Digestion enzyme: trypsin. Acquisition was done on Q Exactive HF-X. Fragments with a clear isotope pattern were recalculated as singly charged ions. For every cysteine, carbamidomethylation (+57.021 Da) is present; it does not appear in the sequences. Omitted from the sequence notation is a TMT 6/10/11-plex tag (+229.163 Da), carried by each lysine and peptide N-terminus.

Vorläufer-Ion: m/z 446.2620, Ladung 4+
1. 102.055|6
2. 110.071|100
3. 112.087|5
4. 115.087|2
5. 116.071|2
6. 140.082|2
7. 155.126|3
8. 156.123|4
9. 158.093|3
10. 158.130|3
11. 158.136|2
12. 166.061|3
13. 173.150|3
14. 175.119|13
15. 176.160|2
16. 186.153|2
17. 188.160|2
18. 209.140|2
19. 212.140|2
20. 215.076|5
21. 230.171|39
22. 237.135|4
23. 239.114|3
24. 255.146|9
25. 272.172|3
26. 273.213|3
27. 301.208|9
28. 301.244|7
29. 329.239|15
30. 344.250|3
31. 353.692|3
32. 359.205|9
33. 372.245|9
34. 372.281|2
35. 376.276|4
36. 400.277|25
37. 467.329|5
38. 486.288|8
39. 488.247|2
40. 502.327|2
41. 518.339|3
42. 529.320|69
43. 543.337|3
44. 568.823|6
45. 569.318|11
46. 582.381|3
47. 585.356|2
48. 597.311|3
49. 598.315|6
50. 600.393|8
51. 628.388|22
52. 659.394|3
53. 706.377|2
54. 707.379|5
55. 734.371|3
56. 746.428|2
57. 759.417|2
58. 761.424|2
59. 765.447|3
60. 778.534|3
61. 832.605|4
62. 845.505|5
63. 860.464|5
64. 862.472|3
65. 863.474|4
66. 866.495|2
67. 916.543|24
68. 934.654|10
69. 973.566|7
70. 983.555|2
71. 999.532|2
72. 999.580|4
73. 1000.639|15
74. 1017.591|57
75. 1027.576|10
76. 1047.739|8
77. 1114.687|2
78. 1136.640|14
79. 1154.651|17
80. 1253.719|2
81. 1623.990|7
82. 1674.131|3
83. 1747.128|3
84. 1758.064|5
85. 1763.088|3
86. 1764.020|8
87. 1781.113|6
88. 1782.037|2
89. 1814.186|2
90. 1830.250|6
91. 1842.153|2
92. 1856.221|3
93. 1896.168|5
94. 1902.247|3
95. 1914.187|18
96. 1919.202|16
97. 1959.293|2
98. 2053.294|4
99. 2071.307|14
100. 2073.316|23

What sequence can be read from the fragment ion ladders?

The precursor is at m/z 446.2620, its charge is 4+, and its neutral mass is 1781.019 Da.

The y ladder begins at 19.018 (water plus a proton) and is read from the C-terminus:
y1 175.119: +156.101 = R
y2 272.172: +97.053 = P
y3 359.205: +87.033 = S
y4 488.247: +129.042 = E
y5 845.505: +357.258 = K(+229.16)
y6 916.543: +71.038 = A
y7 1017.591: +101.048 = T
y8 1154.651: +137.060 = H
y9 1253.719: +99.068 = V
Final y -> MH+: 528.31 = a gap that fits L/I + W, after taking off the terminal +229.16 (order open)

b series, N-terminal end first, starting from the mass of a proton (1.007):
b1 329.239: +328.232 = V with the terminal +229.16
b2 400.277: +71.038 = A
b3 529.320: +129.043 = E
b4 628.388: +99.068 = V
b5 765.447: +137.059 = H
b6 866.495: +101.048 = T

The peptide assignment is VAEVHTAKESPR, for which the calculated mass is 1781.020 Da.

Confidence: near certain
Fragment ions: y1+ +R at 175.119; y2+ +P at 272.172; y3+ +S at 359.205; y4+ +E at 488.247; y5+ +K at 845.505; y6+ +A at 916.543; y7+ +T at 1017.591; y8+ +H at 1154.651; y9+ +V at 1253.719; b1+ +V at 329.239; b2+ +A at 400.277; b3+ +E at 529.320; b4+ +V at 628.388; b5+ +H at 765.447; b6+ +T at 866.495; y1-NH3+ at 158.093; y2-NH3+ at 255.146; y7-H2O+ at 999.580; y8-H2O+ at 1136.640; y8-H2O++ at 568.823; y8-NH3++ at 569.318; a1+ at 301.244; a2+ at 372.281; a4+ at 600.393; precursor+ at 1782.037; VH-CO internal at 209.140; VH internal at 237.135; HT internal at 239.114; TAKE internal at 659.394; E immonium at 102.055; H immonium at 110.071; R-NH3 immonium at 112.087; cleaved tag at 230.171